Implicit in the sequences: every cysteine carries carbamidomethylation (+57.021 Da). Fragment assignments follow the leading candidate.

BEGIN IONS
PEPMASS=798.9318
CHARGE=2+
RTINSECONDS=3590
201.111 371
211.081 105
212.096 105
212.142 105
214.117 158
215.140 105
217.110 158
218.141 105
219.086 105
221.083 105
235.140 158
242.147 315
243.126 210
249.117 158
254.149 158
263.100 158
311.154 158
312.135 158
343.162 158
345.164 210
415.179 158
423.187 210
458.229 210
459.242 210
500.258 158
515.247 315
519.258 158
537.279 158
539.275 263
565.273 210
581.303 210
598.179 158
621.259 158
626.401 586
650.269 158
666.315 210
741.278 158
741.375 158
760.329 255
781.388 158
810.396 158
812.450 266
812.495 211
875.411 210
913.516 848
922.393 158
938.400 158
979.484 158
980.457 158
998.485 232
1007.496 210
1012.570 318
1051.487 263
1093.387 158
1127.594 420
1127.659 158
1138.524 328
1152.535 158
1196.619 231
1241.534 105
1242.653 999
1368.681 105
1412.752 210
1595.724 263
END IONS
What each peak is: y5 (626.401) | y7 (812.450) | y8 (913.516) | y9 (1012.570) | y10 (1127.594) | y11 (1242.653) | y13 (1412.752) | b3 (242.147)
Best hit: IAGLDDVTGEPLIQR
Certainty: confident
Next best: none close
Mass error: -1.8 ppm
Share of listed intensity explained: 28%
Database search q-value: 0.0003
Protein match: GTP:AMP phosphotransferase AK3, mitochondrial (AK3, A0A8K9UL79)
Position in protein: 157-171

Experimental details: Sampled organism(s): Oncorhynchus mykiss. Rainbow trout were bath-exposed to Yersinia ruckeri biotype 1 (CSF007-82) or biotype 2 (A7959-11), or mock-exposed to sterile broth, and the posterior intestinal mucosa was sampled to profile proteome changes. Pools of three fish form three biological replicates per group; these runs are the information-dependent acquisition runs at 3 days post exposure. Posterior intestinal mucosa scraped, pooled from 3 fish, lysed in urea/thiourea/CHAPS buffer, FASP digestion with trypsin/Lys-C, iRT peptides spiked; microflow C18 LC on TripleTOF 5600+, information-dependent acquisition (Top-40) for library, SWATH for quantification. Sample conditions: material: posterior intestinal mucosa; treatment: Yersinia ruckeri biotype 2 (A7959-11) bath exposure; time: 3 days post exposure; extract: FASP tryptic digest. The digestion used trypsin. MS used: TripleTOF 5600.